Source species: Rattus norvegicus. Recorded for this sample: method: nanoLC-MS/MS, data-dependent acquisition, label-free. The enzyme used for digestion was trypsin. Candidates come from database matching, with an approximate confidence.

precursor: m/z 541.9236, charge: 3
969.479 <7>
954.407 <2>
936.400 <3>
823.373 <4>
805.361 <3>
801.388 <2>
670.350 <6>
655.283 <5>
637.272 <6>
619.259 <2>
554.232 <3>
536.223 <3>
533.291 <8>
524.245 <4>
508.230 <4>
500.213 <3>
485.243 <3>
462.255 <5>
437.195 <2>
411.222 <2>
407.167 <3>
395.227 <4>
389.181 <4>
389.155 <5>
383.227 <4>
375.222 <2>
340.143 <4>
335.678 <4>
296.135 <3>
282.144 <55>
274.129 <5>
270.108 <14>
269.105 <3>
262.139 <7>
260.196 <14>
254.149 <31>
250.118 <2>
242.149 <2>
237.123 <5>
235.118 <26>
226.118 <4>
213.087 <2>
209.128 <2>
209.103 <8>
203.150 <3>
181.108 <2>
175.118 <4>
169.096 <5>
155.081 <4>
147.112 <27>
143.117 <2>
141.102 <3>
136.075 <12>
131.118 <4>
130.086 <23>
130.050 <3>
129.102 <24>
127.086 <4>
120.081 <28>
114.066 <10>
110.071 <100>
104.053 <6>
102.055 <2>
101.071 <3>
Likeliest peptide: HPGDFTPAMHASLDK
Estimated confidence: near certain, 99%
Modifications: none; Formula: C71H106N20O22S; Monoisotopic mass: 1622.7511 Da; Mass error: -1.3 ppm; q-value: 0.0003; Specificity: one end was not made by the enzyme; Stretches of unproven order: H1-P2, G3-D4, P7-A8
Fragment assignments:
104.053	immonium M
110.071	immonium H
120.081	immonium F
127.086	int PG-CO
129.102	y1-H2O
130.086	y1-NH3
141.102	int PA-CO
147.112	y1
155.081	int PG
169.096	int PA
181.108	int HA-CO
209.103	int HA
235.118	b2
262.139	y2
269.105	int MH
270.108	int PGD
274.129	b3-H2O
296.135	int HAS
335.678	y6(2+)
340.143	int AMH
375.222	y3
389.155	b4-H2O
407.167	b4
437.195	int PAMH
462.255	y4
485.243	y9(2+)
508.230	int PAMHA
533.291	y5
536.223	b5-H2O
554.232	b5
637.272	b6-H2O
655.283	b6
670.350	y6
801.388	y7
805.361	b8-H2O
823.373	b8
936.400	b9-H2O
954.407	b9
969.479	y9